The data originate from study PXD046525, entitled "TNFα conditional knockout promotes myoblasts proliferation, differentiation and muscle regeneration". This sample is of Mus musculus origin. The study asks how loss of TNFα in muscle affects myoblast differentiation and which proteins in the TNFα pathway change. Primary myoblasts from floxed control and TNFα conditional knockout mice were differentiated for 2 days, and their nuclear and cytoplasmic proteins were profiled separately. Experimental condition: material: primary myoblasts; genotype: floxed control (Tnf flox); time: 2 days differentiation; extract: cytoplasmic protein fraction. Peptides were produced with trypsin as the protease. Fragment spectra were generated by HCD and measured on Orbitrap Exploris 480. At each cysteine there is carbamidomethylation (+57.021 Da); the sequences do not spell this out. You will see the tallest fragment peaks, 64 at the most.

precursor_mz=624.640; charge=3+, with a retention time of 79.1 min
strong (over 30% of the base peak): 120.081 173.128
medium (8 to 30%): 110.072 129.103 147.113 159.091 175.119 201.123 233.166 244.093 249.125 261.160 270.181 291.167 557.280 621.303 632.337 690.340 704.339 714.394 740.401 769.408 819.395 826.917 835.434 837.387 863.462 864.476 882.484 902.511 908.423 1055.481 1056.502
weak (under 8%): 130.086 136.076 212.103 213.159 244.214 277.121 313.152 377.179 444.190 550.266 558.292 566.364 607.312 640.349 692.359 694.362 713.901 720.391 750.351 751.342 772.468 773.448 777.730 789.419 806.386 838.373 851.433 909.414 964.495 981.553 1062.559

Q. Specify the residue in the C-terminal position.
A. Lysine, written K.

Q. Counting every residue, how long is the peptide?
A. Number of residues: 17.

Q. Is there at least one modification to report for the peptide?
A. No, none.

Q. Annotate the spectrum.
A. 147.113 y1+, 291.167 y3+, 550.266 y5+, 621.303 y6+, 750.351 y7+, 837.387 y8+, 908.423 y9+, 1055.481 y10+, 806.386 y15++, 261.160 b2+, 704.339 b6+, 964.495 b8+, 129.103 y1-H2O+, 130.086 y1-NH3+, 233.166 a2+, 313.152 internal-PNT, 444.190 internal-PNTM, 557.280 internal-PNTML, 120.081 F immonium

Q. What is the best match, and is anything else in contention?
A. LFPNTMLFASEACVGSK
Conf.: 0.99

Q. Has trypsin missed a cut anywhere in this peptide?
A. Zero.

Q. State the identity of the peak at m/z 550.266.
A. m/z 550.266 is due to y5+, that is, the last 5 residues (CVGSK), charge 1+.

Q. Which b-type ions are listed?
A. b2, b6 and b8.